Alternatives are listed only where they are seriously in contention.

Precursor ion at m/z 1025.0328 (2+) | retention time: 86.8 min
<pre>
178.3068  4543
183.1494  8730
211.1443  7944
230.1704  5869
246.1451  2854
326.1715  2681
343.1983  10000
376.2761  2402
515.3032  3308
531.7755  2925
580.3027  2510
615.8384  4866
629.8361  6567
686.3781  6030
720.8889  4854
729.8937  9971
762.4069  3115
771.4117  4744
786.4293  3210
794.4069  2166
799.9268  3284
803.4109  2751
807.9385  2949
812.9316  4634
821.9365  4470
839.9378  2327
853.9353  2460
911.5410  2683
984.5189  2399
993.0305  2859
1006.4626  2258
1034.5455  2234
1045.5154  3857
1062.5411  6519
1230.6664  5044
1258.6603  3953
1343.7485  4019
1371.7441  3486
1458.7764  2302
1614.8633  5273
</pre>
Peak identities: 246.1451 is y2 +LN, 343.1983 is y3 +P, 515.3032 is b3 +[TMT6plex]-GID, 786.4293 is b5 +RD, 1062.5411 is b7 +FE, 580.3027 is b8++ +P, 1258.6603 is b9 +V, 629.8361 is b9++, 1371.7441 is b10 +L, 686.3781 is b10++, 1458.7764 is b11 +S, 729.8937 is b11++, 803.4109 is b12++ +M[Oxidation], 853.9353 is b13++ +T, 326.1715 is y3-NH3, 1045.5154 is b7-NH3, 720.8889 is b11-H2O++, 794.4069 is b12-H2O++, 1034.5455 is a7, 1230.6664 is a9, 1343.7485 is a10, 993.0305 is precursor-CH4SO++, 183.1494 is int. PL-CO, 211.1443 is int. PL, 230.1704 is whole tag
Proposed peptide: [TMT6plex]-GIDRDFEPVLSM[Oxidation]TPLN
How sure: 0.99
Modifications: a TMT 6/10/11-plex tag on the N-terminus and oxidation on M12; Calculated monoisotopic mass: 2048.0451 Da; Share of listed intensity explained: 69%; Bond coverage: 10 of 15; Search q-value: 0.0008; Species: Arabidopsis thaliana; Observed mass: 2048.051 Da; Order taken from the database: G1-D3, R4-D5, F6-E7, L15-N16

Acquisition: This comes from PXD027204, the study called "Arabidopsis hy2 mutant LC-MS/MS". This one is from Arabidopsis thaliana. Recorded for this sample: strain: Col-4; material: seedlings; genotype: wild type; medium: half-strength Murashige and Skoog, 1% sucrose, agar; fraction: 5. The sample was digested using trypsin. Instrument: Orbitrap Fusion Lumos (fragmentation by HCD).